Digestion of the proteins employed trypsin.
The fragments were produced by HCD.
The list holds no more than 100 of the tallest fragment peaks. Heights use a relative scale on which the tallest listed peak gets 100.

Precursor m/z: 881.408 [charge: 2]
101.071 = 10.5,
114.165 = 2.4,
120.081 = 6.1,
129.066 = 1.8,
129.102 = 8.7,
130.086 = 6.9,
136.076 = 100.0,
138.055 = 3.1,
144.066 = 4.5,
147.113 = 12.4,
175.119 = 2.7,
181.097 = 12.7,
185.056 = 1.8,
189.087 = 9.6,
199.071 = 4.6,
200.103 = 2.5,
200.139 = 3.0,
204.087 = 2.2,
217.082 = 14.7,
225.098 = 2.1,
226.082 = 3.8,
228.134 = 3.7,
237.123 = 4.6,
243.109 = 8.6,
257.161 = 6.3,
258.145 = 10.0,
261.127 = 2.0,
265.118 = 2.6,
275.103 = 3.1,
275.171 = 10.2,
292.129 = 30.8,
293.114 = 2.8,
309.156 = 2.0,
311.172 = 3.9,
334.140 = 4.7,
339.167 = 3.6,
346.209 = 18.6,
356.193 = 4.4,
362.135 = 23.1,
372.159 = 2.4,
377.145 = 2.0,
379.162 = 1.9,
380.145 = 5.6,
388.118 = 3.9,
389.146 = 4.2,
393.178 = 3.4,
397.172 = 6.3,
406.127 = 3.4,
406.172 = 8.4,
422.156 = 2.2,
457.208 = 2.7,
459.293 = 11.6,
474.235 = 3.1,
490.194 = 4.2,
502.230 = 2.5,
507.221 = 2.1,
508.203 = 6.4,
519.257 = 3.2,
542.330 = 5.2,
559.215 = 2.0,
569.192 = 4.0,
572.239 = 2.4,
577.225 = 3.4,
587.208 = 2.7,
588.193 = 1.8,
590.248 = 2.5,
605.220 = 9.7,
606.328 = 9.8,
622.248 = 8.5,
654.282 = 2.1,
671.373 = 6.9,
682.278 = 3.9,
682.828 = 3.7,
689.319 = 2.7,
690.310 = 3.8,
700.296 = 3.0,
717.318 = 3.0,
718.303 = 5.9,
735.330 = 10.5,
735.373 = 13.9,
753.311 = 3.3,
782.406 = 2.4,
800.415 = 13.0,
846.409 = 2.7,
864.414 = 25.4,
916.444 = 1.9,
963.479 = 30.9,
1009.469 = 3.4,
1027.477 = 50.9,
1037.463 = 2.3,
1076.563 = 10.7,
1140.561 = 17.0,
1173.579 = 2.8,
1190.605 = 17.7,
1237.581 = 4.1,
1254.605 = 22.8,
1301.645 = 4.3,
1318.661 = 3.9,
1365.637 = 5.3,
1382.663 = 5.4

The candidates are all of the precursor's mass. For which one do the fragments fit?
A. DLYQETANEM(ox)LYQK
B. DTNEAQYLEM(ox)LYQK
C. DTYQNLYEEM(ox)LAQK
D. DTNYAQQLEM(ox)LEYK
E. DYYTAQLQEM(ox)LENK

C, that is, DTYQNLYEEM(ox)LAQK.

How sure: 99%
Marked peaks: 101.071 [immonium Q], 129.102 [y1-18], 130.086 [y1-17], 136.076 [immonium Y], 147.113 [y1], 189.087 [a2], 199.071 [b2-18], 200.103 [int AQ], 200.139 [int NL-28], 217.082 [b2], 228.134 [int NL], 237.123 [int TY-28], 243.109 [int QN], 257.161 [y2-18], 258.145 [y2-17], 261.127 [int M(ox)L], 265.118 [int TY], 275.103 [int YE-18], 275.171 [y2], 292.129 [int YQ], 293.114 [int YE], 346.209 [y3], 356.193 [int QNL], 362.135 [b3-18], 380.145 [b3], 388.118 [int EEM(ox)-18], 393.178 [int TYQ], 406.127 [int EEM(ox)], 406.172 [int YQN], 422.156 [int YEE], 459.293 [y4], 490.194 [b4-18], 507.221 [int TYQN], 508.203 [b4], 519.257 [int YQNL], 542.330 [y5-64], 569.192 [int YEEM(ox)], 605.220 [b5-17], 606.328 [y5], 622.248 [b5], 671.373 [y6-64], 682.828 [y11-18^2], 717.318 [b6-18], 718.303 [b6-17], 735.330 [b6], 735.373 [y6], 800.415 [y7-64], 846.409 [y7-18], 864.414 [y7], 963.479 [y8-64], 1009.469 [y8-18], 1027.477 [y8], 1076.563 [y9-64], 1140.561 [y9], 1190.605 [y10-64], 1237.581 [y10-17], 1254.605 [y10], 1318.661 [y11-64], 1365.637 [y11-17], 1382.663 [y11]